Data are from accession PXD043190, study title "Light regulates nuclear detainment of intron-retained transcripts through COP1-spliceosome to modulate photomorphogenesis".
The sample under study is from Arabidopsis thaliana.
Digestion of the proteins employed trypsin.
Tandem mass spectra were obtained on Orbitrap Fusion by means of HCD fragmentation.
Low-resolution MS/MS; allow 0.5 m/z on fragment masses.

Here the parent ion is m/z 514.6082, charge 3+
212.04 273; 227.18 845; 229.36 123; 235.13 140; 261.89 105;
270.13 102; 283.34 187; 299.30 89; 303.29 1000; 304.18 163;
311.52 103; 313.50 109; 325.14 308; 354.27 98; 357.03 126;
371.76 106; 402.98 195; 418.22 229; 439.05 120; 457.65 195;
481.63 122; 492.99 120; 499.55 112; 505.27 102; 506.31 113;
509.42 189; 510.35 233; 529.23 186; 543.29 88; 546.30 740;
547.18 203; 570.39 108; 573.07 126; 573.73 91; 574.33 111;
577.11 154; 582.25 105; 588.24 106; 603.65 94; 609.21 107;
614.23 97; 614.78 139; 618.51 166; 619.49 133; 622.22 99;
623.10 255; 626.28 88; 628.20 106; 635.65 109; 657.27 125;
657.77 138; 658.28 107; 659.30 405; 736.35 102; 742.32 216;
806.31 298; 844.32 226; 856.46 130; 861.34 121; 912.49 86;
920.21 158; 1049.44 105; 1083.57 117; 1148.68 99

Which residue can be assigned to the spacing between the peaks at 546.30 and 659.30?
Measured gap 113.00 versus residue mass 113.08: a match to leucine or isoleucine (L/I).

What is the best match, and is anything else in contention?
LLAPNLNM[+15.9949]LQDQR (99%)

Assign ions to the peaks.
227.18 [b2]; 270.13 [a3]; 303.29 [y2]; 418.22 [y3]; 509.42 [b5]; 529.23 [y4-NH3]; 546.30 [y4]; 547.18 [y4 isotope]; 574.33 [y9++]; 623.10 [y10++]; 659.30 [y5]; 736.35 [b7]; 806.31 [y6]

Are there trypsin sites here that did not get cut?
Count: 0.